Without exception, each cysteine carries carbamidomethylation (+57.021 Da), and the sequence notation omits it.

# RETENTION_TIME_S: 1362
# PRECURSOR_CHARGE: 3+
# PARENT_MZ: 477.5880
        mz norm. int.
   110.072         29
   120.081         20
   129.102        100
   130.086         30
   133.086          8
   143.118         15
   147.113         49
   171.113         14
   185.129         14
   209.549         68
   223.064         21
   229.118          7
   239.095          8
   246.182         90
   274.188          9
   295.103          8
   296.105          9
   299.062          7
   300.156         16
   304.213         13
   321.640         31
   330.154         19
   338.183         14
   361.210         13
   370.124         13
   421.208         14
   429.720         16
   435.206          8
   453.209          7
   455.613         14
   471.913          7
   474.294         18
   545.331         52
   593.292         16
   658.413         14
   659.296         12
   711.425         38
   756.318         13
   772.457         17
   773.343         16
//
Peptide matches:
#1 KDDKGN[Deamidated]NIALDVK (90%)
Mods: deamidation on N6 | Molecular formula: C60H103N17O23 | Theoretical neutral mass: 1429.7413 Da | Matched intensity: 61% | Bonds covered: 7 of 12 | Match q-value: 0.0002 | Source protein: Co-chaperonin GroES (groES, Q0KDR8) | Residues: 48-60 | Taxon: Cupriavidus necator
Peak labels: 147.113 = y1, 246.182 = y2, 361.210 = y3, 474.294 = y4, 545.331 = y5, 658.413 = y6, 772.457 = y7, 659.296 = b6, 330.154 = b6(2+), 773.343 = b7, 593.292 = b11(2+), 129.102 = y1-18, 130.086 = y1-17, 321.640 = b6-17(2+), 756.318 = b7-17, 435.206 = b8-17(2+), 471.913 = p-17(3+), 185.129 = int(IA), 229.118 = int(LD), 300.156 = int(ALD)

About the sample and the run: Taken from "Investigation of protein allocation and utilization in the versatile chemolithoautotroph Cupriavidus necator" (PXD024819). The origin of the sample is Cupriavidus necator H16. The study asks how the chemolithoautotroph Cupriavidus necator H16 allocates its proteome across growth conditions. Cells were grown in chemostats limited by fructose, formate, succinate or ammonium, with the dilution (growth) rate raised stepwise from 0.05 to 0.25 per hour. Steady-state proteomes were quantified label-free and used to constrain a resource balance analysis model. Sample details: strain: H16 (DSM 428); genome: GCA_000009285.2; material: whole cells; setting: chemostat steady state; medium: minimal medium, ammonium limitation (fructose carbon source); dilution rate: 0.20 per hour. Digestion protease: trypsin. MS2 spectra: HCD, acquired on Q Exactive HF.